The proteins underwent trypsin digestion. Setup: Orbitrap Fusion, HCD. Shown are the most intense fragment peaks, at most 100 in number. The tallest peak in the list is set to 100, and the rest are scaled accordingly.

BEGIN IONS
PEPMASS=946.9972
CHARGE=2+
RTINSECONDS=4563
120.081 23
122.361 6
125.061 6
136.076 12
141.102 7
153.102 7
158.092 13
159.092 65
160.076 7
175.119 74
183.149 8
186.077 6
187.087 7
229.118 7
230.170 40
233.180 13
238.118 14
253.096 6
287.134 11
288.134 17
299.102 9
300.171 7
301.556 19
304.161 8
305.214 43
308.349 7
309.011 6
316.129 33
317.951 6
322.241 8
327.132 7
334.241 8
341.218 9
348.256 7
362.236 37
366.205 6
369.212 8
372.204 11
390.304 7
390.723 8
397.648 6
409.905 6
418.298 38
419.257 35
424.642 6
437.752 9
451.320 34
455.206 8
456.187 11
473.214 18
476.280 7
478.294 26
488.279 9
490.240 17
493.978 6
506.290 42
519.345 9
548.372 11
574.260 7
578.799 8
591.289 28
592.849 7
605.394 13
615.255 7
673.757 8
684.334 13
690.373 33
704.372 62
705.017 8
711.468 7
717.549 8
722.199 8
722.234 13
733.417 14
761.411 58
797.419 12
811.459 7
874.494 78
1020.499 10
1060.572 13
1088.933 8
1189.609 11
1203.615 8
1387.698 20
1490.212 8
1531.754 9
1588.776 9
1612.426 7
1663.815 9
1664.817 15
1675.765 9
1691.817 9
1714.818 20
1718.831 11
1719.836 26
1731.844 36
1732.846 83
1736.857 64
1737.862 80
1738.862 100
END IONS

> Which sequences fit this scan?
- [TMTpro]-GGSPSALWEITWER - firm, 99%

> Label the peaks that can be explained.
b7 = 874.494 | y1 = 175.119 | imm. W = 159.092 | y5 = 704.372 | b6 = 761.411 | intact tag = 305.214 | b3 = 506.290 | b1 = 362.236 | b2 = 419.257 | b5 = 690.373 | y4 = 591.289 | a3 = 478.294 | y11 = 1387.698 | y3-17 = 473.214 | y3 = 490.240 | a6 = 733.417 | b8 = 1060.572 | internal PSALWE = 684.334 | y1-17 = 158.092 | b9 = 1189.609 | y2-17 = 287.134 | y13 = 1531.754 | b3-18 = 488.279 | y9 = 1203.615 | internal PSAL = 369.212 | a1 = 334.241 | y2 = 304.161 | y4-17 = 574.260

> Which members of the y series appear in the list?
y1, y2, y3, y4, y5, y9, y11 and y13.